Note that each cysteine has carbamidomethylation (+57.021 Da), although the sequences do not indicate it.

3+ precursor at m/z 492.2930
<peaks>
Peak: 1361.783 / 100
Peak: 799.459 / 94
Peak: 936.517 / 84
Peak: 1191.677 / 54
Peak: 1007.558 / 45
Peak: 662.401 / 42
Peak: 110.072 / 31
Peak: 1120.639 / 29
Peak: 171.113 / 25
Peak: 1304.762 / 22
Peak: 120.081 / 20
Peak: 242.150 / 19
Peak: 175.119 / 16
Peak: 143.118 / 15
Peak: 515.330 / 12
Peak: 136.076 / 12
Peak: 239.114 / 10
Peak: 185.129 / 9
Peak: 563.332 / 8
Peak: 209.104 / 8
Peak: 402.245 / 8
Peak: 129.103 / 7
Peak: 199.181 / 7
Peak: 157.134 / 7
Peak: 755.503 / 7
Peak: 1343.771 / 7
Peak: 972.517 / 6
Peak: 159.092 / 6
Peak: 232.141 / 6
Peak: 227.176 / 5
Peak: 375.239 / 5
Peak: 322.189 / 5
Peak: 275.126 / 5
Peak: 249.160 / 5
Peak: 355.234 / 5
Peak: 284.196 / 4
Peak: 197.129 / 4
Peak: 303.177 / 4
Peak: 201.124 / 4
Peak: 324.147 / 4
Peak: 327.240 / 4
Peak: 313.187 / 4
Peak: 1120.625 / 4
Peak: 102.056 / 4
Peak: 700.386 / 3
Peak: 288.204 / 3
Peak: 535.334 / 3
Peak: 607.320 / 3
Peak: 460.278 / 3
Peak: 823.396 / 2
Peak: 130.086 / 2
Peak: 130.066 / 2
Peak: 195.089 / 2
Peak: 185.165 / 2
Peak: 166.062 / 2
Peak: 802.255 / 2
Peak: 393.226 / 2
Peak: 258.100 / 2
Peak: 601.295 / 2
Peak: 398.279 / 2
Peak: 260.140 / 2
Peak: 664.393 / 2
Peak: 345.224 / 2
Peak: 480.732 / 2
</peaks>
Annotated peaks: y1 +R = 175.12 | y2 +L = 288.20 | y3 +N = 402.25 | y4 +L = 515.33 | y5 +F = 662.40 | y6 +H = 799.46 | y7 +H = 936.52 | y8 +A = 1007.56 | y9 +L = 1120.64 | y10 +A = 1191.68 | y11 +L = 1304.76 | y12 +G = 1361.78 | b2 +IG = 171.11 | b3 +L = 284.20 | b4 +A = 355.23 | a2 = 143.12 | a4 = 327.24 | int. LA-CO = 157.13 | int. LA = 185.13 | int. AH = 209.10 | int. GLA = 242.15 | int. HH = 275.13 | int. LAH = 322.19 | int. ALAH = 393.23 | Imm-H = 110.07 | Imm-F = 120.08
Peptide call: IGLALAHHFLNLR
Match probability: 0.99
Mods: none
Formula: C69H111N21O15
Explained intensity: 81%
Backbone bonds with an ion: 12 of 12
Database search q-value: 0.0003
Measured neutral mass: 1473.857 Da
Residues the ladder does not order: none

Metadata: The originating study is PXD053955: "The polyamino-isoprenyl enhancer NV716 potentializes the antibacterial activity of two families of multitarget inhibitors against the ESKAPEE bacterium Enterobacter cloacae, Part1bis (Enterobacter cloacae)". The sample is from Enterobacter cloacae. Experimental condition: strain: ATCC 23355; material: cell lysate; extract: streptavidin enrichment of click-labelled proteins. Cleaved with trypsin. The spectra were recorded on Q Exactive Plus. Fragment m/z values are singly charged equivalents where a charge could be assigned, and as recorded otherwise.